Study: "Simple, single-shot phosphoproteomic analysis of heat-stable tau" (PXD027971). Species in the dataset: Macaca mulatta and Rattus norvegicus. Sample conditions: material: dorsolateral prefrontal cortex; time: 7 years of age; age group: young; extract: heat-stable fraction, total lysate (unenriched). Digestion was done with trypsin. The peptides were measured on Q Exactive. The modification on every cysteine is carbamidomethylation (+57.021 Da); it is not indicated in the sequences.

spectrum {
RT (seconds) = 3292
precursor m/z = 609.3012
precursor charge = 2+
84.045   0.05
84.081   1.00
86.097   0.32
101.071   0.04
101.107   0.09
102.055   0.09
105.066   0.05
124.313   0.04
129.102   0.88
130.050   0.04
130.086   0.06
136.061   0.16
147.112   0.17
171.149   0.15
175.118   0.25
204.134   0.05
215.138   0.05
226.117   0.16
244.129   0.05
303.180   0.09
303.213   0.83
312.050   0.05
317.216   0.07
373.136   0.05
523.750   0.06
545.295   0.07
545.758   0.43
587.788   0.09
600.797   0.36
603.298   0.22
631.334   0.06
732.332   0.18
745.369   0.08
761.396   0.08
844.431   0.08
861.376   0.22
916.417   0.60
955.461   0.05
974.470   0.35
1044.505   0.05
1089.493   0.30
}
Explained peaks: y1 at 175.118, y2 at 303.180, y4 at 603.298, y5 at 732.332, y6 at 861.376, y7 at 974.470, y8 at 1089.493, b2 at 244.129, b2-H2O at 226.117, a1 at 101.107, precursor-NH3^2 at 600.797, E-H2O immonium at 84.045, K-NH3 immonium at 84.081, L/I immonium at 86.097, Q immonium at 101.071, E immonium at 102.055
Best match: KDLEEWNQR 99%
Chemical formula: C52H80N16O18; Measured neutral mass: 1216.588 Da